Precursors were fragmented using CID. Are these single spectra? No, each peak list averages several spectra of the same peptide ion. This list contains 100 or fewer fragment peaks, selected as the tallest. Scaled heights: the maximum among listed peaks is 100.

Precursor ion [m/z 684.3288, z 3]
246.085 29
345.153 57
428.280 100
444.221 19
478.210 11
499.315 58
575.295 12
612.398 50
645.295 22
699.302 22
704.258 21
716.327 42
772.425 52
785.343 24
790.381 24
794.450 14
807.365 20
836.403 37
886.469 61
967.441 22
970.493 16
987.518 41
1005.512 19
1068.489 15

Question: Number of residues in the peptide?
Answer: Residue count: 19.

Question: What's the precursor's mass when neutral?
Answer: The neutral mass is 2049.965 Da, from (m/z − 1.00728) × 3.

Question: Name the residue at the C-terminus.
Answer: K, that is, lysine.

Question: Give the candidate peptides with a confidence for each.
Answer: MNVVSNASC[Carbamidomethyl]TTNC[Carbamidomethyl]LAPLAK
Conf.: 99%

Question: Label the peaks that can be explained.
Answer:
  428.280 y4
  499.315 y5 +A
  612.398 y6 +L
  772.425 y7 +C[Carbamidomethyl]
  886.469 y8 +N
  987.518 y9 +T
  246.085 b2 +MN
  345.153 b3 +V
  444.221 b4 +V
  645.295 b6 +SN
  716.327 b7 +A
  970.493 y9-NH3
  699.302 b7-NH3
  785.343 b8-H2O

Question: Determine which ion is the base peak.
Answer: The signal at m/z 428.280 corresponds to y4, namely the last 4 residues (PLAK), charge 1+.

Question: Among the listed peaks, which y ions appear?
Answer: y4, y5, y6, y7, y8 and y9.

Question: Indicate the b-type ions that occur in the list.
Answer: b2, b3, b4, b6 and b7.

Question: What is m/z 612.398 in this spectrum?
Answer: The peak at m/z 612.398 is assigned to y6, which represents the last 6 residues (LAPLAK), charge 1+.